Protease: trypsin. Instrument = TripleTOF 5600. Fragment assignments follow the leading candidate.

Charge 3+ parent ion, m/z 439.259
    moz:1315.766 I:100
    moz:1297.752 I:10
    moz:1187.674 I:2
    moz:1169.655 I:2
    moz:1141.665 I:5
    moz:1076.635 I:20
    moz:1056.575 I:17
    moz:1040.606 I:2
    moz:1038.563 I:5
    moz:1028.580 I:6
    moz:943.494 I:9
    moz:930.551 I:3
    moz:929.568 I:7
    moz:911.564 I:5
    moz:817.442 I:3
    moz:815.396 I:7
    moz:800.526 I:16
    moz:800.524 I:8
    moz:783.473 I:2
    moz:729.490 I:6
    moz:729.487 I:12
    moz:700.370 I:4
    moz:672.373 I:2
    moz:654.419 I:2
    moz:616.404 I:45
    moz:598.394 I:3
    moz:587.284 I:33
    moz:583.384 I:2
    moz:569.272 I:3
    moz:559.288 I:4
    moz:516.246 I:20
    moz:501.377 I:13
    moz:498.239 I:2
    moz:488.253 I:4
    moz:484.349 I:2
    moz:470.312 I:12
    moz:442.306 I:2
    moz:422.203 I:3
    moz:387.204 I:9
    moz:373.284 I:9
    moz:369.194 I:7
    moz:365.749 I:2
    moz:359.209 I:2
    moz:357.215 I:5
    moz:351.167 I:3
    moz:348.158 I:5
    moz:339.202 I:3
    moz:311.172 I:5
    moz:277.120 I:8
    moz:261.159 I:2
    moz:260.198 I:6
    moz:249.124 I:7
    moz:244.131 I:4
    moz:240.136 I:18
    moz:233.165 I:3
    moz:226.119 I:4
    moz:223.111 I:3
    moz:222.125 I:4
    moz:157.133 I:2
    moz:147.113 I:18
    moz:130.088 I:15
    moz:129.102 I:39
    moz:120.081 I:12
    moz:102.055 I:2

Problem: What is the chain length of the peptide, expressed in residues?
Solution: Peptide length = 11 residues.

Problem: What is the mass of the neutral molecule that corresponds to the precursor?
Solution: 1314.755 Da; that is (m/z − 1.00728) times 3.

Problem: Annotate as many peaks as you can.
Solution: y1 +K = 147.113, y2 +I = 260.198, y3 +L = 373.284, y4 +K = 501.377, y5 +D = 616.404, y6 +L = 729.487, y7 +A = 800.524, y8 +E = 929.568, y9 +F = 1076.635, b2 +(pyro)-QK = 240.136, b3 +F = 387.204, b4 +E = 516.246, b5 +A = 587.284, b6 +L = 700.370, b7 +D = 815.396, b8 +K = 943.494, b9 +L = 1056.575, b10 +I = 1169.655, y1-H2O = 129.102, y1-NH3 = 130.088, y4-NH3 = 484.349, y5-H2O = 598.394, y8-H2O = 911.564, b2-H2O = 222.125, b2-NH3 = 223.111, b3-H2O = 369.194, b4-H2O = 498.239, b5-H2O = 569.272, b9-H2O = 1038.563, a3 = 359.209, a4 = 488.253, a5 = 559.288, a6 = 672.373, a9 = 1028.580, a10 = 1141.665, parent = 1315.766, internal-DK = 244.131, internal-FE-CO = 249.124, internal-FE = 277.120, internal-FEA = 348.158, internal-LDK = 357.215, imm(E) = 102.055, imm(F) = 120.081

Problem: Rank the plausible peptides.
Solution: (pyro)-QKFEALDKLIK
How sure: 0.99

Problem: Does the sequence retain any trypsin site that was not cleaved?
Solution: Total missed: 2 (after K2 and K8).

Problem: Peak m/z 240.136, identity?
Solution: The peak at m/z 240.136 is b2: the first 2 residues (QK), charge 1+.

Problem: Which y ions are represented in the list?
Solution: y1, y2, y3, y4, y5, y6, y7, y8 and y9.

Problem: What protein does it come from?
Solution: Protein SIEVE ELEMENT OCCLUSION B (E6C27_scaffold501G001880, A0A5A7V141), residues 184 to 194.